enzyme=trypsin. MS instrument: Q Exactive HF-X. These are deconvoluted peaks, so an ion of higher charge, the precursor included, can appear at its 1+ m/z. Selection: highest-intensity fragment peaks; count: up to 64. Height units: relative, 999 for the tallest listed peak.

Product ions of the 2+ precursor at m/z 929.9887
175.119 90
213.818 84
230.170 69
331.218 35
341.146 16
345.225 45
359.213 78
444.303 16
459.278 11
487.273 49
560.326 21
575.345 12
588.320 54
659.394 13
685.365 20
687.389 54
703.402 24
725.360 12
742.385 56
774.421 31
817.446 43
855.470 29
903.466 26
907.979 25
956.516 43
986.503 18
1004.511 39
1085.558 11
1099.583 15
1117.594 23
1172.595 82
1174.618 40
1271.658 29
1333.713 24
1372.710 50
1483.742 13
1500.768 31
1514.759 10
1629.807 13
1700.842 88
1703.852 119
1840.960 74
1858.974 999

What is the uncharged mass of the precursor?
1857.963 Da, obtained as 2 × (m/z − 1.00728).

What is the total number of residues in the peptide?
16 residues long.

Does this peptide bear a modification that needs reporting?
Yes, namely a TMT 6/10/11-plex tag on the N-terminus.

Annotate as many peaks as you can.
175.119 is y1, 345.225 is y3, 685.365 is y7, 742.385 is y8, 855.470 is y9, 956.516 is y10, 1085.558 is y11, 1172.595 is y12, 1372.710 is y14, 1500.768 is y15, 359.213 is b1, 487.273 is b2, 588.320 is b3, 687.389 is b4, 774.421 is b5, 903.466 is b6, 1004.511 is b7, 1117.594 is b8, 1174.618 is b9, 1514.759 is b13, 725.360 is y8-17, 1483.742 is y15-17, 986.503 is b7-18, 1099.583 is b8-18, 331.218 is a1, 459.278 is a2, 560.326 is a3, 659.394 is a4, 1858.974 is parent, 341.146 is internal PGGE, 230.170 is whole tag

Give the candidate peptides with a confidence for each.
(tmt)-EQTVSETLGPGGEAVR
Confidence in the match: secure

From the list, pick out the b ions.
b1, b2, b3, b4, b5, b6, b7, b8, b9 and b13.